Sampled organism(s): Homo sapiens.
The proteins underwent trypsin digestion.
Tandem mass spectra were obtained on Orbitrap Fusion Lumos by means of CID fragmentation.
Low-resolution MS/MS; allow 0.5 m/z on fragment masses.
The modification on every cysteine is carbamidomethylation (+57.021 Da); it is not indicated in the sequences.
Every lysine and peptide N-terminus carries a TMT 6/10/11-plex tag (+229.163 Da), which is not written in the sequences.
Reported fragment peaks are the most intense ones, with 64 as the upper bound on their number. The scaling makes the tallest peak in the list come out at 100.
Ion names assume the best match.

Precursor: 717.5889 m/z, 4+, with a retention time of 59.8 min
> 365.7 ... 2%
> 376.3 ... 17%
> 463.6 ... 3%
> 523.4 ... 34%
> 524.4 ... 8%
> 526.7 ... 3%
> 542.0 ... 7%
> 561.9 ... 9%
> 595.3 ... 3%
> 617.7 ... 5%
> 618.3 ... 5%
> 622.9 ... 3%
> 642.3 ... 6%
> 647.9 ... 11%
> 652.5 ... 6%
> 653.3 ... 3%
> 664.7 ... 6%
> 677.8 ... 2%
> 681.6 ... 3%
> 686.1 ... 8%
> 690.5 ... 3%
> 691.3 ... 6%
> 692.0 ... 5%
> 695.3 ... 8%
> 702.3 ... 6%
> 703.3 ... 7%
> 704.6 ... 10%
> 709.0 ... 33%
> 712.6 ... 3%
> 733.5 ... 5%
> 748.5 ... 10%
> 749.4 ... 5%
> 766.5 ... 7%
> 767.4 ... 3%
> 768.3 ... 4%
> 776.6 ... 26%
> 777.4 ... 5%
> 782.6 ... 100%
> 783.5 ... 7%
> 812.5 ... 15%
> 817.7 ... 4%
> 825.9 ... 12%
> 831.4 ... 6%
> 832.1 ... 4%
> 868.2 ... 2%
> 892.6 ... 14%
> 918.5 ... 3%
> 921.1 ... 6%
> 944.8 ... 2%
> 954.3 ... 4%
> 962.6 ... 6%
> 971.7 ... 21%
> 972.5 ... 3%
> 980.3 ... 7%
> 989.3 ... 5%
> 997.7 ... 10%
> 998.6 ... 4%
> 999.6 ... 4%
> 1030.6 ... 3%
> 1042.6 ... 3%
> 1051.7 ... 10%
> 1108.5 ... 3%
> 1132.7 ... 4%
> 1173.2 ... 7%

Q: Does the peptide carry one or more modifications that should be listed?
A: No reportable modification.

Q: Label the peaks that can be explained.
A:
  376.3 y1
  523.4 y2
  652.5 y3
  766.5 y4
  622.9 y8²⁺
  812.5 b9²⁺
  892.6 b10²⁺
  921.1 b11²⁺
  971.7 b12²⁺
  1051.7 b13²⁺
  1108.5 b14²⁺
  1173.2 b15²⁺
  748.5 b8²⁺ or y4-H2O
  524.4 y2 iso1
  653.3 y3 iso1
  767.4 y4 iso1

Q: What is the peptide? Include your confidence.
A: DQECDKFNQCGTCNEFK (prob. 0.99)

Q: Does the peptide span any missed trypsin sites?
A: 1 left uncut: after K6.

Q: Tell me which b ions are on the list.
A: b9, b10, b11, b12, b13, b14 and b15.